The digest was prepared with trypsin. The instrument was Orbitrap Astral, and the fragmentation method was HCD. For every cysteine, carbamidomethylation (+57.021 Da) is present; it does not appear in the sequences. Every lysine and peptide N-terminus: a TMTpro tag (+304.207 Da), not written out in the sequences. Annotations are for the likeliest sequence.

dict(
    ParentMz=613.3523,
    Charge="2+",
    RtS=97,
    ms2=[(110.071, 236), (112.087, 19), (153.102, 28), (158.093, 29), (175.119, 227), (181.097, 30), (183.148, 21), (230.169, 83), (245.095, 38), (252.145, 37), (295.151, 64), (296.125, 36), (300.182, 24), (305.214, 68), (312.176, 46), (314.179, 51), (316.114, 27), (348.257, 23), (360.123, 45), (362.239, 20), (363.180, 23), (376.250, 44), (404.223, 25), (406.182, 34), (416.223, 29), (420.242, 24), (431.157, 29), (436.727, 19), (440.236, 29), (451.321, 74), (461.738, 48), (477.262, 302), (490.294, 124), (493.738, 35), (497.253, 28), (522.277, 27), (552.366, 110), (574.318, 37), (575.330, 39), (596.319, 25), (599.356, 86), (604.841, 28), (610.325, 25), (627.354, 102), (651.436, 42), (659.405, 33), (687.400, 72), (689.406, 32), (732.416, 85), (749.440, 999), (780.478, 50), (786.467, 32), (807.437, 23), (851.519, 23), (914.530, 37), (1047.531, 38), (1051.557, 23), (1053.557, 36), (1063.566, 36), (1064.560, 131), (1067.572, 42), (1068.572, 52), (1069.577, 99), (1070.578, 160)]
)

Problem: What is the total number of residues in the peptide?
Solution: Residues: 8.

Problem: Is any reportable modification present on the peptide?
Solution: No modification to report.

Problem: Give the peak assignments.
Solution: y1 +R at 175.119, y2 +H at 312.176, y3 +Q at 440.236, y6 +PIV at 749.440, b1 +G at 362.239, b2 +D at 477.262, b3 +P at 574.318, b4 +I at 687.400, b5 +V at 786.467, b6 +Q at 914.530, y1-NH3 at 158.093, y2-NH3 at 295.151, y4-NH3 at 522.277, y6-NH3 at 732.416, a4 at 659.405, parent-NH3++ at 604.841, internal PIVQH at 575.330, imm(H) at 110.071, imm(R-NH3) at 112.087, whole tag at 305.214

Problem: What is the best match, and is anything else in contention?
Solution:
1. GDPIVQHR | 0.99

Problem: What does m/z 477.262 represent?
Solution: The peak at m/z 477.262 is b2: the first 2 residues (GD), charge 1+.

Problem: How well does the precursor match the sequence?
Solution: Since the calculated m/z is 613.3523, the error works out to +0.1 ppm.

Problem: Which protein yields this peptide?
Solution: Signal transducer and activator of transcription 3 (STAT3, P40763), residues 295 to 302.

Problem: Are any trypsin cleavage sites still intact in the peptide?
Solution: No, none.